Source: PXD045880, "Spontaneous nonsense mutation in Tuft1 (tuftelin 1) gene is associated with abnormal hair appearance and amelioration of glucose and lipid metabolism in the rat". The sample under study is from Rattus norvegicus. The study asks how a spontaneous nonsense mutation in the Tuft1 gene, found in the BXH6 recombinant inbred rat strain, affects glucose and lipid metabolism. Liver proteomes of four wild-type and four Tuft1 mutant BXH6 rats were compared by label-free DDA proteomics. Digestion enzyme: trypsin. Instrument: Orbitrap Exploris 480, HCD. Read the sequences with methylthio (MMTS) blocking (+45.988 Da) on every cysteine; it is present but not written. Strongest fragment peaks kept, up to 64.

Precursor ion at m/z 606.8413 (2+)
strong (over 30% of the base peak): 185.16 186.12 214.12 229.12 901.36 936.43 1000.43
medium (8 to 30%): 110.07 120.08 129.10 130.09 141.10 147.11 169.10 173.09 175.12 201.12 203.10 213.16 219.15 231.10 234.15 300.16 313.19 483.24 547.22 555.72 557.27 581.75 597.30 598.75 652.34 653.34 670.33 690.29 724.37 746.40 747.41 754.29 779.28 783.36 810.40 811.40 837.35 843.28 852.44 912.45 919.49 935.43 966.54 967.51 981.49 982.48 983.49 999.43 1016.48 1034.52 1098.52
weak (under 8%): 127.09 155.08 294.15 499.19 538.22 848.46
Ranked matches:
  FVENHLGVAVK (90%)
Elemental formula: C56H89N15O15
Backbone bonds with an ion: 3 of 10
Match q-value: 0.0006
Protein: Adenylosuccinate synthetase isozyme 1 (Adss1, M0R629)
Location: 432-442
Order not fixed by the main ion series: F1-V2, E3-A9
Interpreted peaks:
ion	m/z
H immonium	110.07
F immonium	120.08
y1-H2O	129.10
y1-NH3	130.09
y1	147.11
a2	219.15
y9	966.54
b9	967.51